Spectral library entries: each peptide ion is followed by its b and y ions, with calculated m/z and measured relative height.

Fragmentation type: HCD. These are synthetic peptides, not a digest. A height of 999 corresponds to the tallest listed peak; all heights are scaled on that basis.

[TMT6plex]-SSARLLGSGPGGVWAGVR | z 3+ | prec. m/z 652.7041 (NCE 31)
[841.962,999] <b16^2>;
[684.893,789] <b13^2>;
[175.119,689] <y1>;
[891.497,480] <b17^2>;
[813.452,470] <b15^2>;
[898.489,430] <y9>;
[631.372,410] <b4>;
[777.933,400] <b14^2>;
[1099.564,340] <y12>;
[449.748,280] <y9^2>;
[635.359,260] <b12^2>;
[316.190,250] <b4^2>;
[588.325,250] <y5>;
[801.437,250] <y8>;
[955.511,240] <y10>;
[744.415,170] <y7>;
[820.455,140] <y17^2>;
[501.301,130] <b8^2>;
[457.785,120] <b7^2>;
[1042.543,120] <y11>;
[1212.648,120] <y13>;
[776.939,110] <y16^2>;
[1325.732,110] <y14>;
[402.246,100] <y4>;
[478.259,100] <y10^2>;
[331.209,90] <y3>;
[606.849,80] <b11^2>;
[687.394,80] <y6>;
[372.732,70] <b5^2>;
[429.274,70] <b6^2>;
[317.202,60] <b1>;
[578.338,60] <b10^2>;
[1058.616,50] <b9>;
[475.271,40] <b3>;
[404.234,30] <b2>;
[550.286,30] <y12^2>;
[741.420,30] <y15^2>;
[1368.780,30] <b13>

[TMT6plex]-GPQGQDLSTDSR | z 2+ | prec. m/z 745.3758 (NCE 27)
[262.151,999] <y2>;
[678.342,170] <y6>;
[812.410,160] <b6>;
[1228.601,160] <b10>;
[287.192,70] <b1>;
[175.119,40] <y1>;
[512.303,30] <b3>;
[565.258,20] <y5>;
[602.284,20] <y11^2>;
[697.383,20] <b5>;
[925.494,20] <b7>;
[377.178,10] <y3>;
[1012.526,10] <b8>;
[1203.560,10] <y11>

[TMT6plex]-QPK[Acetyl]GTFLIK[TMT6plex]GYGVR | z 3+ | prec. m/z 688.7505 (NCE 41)
[358.229,999] <b1>;
[854.011,699] <y13^2>;
[175.119,410] <y1>;
[551.294,210] <y5>;
[120.081,170] <imm. F>;
[805.485,160] <y12^2>;
[720.432,150] <y11^2>;
[783.456,140] <b5>;
[908.552,120] <y6>;
[1439.857,110] <y11>;
[930.525,100] <b6>;
[682.409,90] <b4>;
[1021.636,90] <y7>;
[625.387,80] <b3>;
[1134.720,70] <y8>;
[1156.693,60] <b8>;
[454.779,50] <y6^2>;
[455.282,50] <b2>;
[494.272,50] <y4>;
[1043.609,50] <b7>;
[1281.788,50] <y9>;
[313.197,40] <b3^2>;
[331.209,40] <y3>;
[392.232,40] <b5^2>;
[641.398,40] <y9^2>;
[757.479,40] <b9^2>;
[896.032,40] <b12^2>;
[945.566,40] <b13^2>;
[1382.836,40] <y10>;
[511.321,30] <y7^2>;
[567.863,30] <y8^2>;
[785.990,30] <b10^2>;
[867.521,30] <b11^2>;
[274.187,20] <y2>;
[341.708,20] <b4^2>

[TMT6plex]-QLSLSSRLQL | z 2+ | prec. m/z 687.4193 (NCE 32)
[621.872,999] <b9^2>;
[358.229,879] <b1>;
[1016.610,519] <y9>;
[501.301,509] <b7^2>;
[903.526,420] <y8>;
[471.313,400] <b2>;
[671.429,350] <b4>;
[558.345,290] <b3>;
[758.461,180] <b5>;
[703.410,170] <y6>;
[260.160,150] <y2>;
[557.843,150] <b8^2>;
[816.494,150] <y7>;
[616.378,130] <y5>;
[845.493,70] <b6>;
[373.245,50] <y3>;
[529.346,50] <y4>;
[132.102,30] <y1>

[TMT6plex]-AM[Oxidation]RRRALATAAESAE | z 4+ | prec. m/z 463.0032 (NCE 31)
[148.060,999] <y1>;
[515.294,842] <b12^3>;
[472.280,588] <b11^3>;
[544.305,450] <b13^3>;
[494.295,274] <b6^2>;
[567.984,255] <b14^3>;
[448.601,235] <b10^3>;
[219.098,215] <y2>;
[772.438,137] <b12^2>;
[672.398,78] <b10^2>;
[707.917,78] <b11^2>;
[815.954,59] <b13^2>;
[306.130,20] <y3>;
[760.445,20] <b4>

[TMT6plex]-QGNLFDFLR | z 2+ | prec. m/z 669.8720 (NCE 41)
[435.271,999] <y3>;
[175.119,869] <y1>;
[904.473,649] <b6>;
[529.293,470] <b3>;
[642.377,380] <b4>;
[358.229,270] <b1>;
[981.515,140] <y8>;
[415.250,100] <b2>;
[288.203,90] <y2>;
[789.446,90] <b5>;
[550.298,70] <y4>;
[1051.541,70] <b7>;
[697.367,50] <y5>;
[810.451,40] <y6>;
[924.494,20] <y7>

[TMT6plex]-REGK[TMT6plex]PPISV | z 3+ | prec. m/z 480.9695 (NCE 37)
[205.118,999] <y2>;
[465.300,945] <b4^2>;
[512.308,731] <y5>;
[118.086,392] <y1>;
[618.895,339] <b7^2>;
[562.353,232] <b6^2>;
[513.827,214] <b5^2>;
[193.639,161] <b1^2>;
[258.161,161] <b2^2>;
[662.411,107] <b8^2>;
[572.335,89] <b3>;
[286.671,71] <b3^2>;
[386.271,54] <b1>;
[515.314,36] <b2>;
[1055.630,36] <y8>;
[926.587,18] <y7>

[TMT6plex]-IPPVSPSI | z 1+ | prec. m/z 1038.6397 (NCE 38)
[696.393,999] <y7>;
[343.254,689] <b1>;
[316.187,350] <y3>;
[403.219,240] <y4>;
[599.340,140] <y6>;
[440.307,120] <b2>;
[219.134,80] <y2>;
[636.428,70] <b4>;
[723.460,50] <b5>

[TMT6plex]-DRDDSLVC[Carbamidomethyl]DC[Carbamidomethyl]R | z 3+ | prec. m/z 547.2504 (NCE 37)
[335.150,999] <y2>;
[366.180,779] <b4^2>;
[653.301,619] <b9^2>;
[909.392,230] <y7>;
[610.207,220] <y4>;
[515.772,180] <b7^2>;
[308.666,170] <b3^2>;
[709.276,170] <y5>;
[466.238,140] <b6^2>;
[409.696,110] <b5^2>;
[175.119,90] <y1>;
[595.787,70] <b8^2>;
[822.360,50] <y6>;
[931.468,50] <b6>;
[345.197,40] <b1>;
[450.177,40] <y3>;
[733.316,40] <b10^2>;
[251.153,30] <b2^2>;
[648.277,30] <y10^2>;
[731.352,30] <b4>;
[818.384,30] <b5>;
[305.607,20] <y4^2>;
[1024.419,20] <y8>;
[1030.537,20] <b7>;
[616.325,10] <b3>;
[1139.446,10] <y9>

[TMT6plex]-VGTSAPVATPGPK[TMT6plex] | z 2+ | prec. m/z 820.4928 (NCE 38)
[627.403,999] <y4>;
[645.377,400] <b5>;
[473.328,350] <y2>;
[574.340,310] <b4>;
[329.239,290] <b1>;
[487.308,160] <b3>;
[386.260,140] <b2>;
[912.535,140] <b8>;
[530.350,130] <y3>;
[995.609,130] <y8>;
[728.450,120] <y5>;
[1013.583,120] <b9>;
[841.498,110] <b7>;
[376.276,70] <y1>;
[799.488,70] <y6>;
[742.430,40] <b6>;
[1066.646,20] <y9>;
[898.556,10] <y7>;
[1153.678,10] <y10>;
[1167.657,10] <b11>;
[1311.747,10] <y12>

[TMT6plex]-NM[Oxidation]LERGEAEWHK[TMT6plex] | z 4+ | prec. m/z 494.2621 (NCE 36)
[376.276,999] <y1>;
[257.171,679] <y2^2>;
[638.314,500] <b9^2>;
[513.335,490] <y2>;
[350.211,180] <y3^2>;
[685.854,130] <y9^2>;
[538.274,100] <b7^2>;
[573.792,90] <b8^2>;
[731.353,80] <b10^2>;
[344.213,60] <b1>;
[473.753,60] <b6^2>;
[491.249,50] <b2>;
[543.282,50] <y7^2>;
[1275.620,30] <b9>;
[414.558,20] <y8^3>;
[445.242,20] <b5^2>;
[450.250,20] <y5^2>;
[457.572,20] <y9^3>;
[604.333,20] <b3>;
[733.375,20] <b4>;
[495.267,10] <y10^3>;
[544.279,10] <y11^3>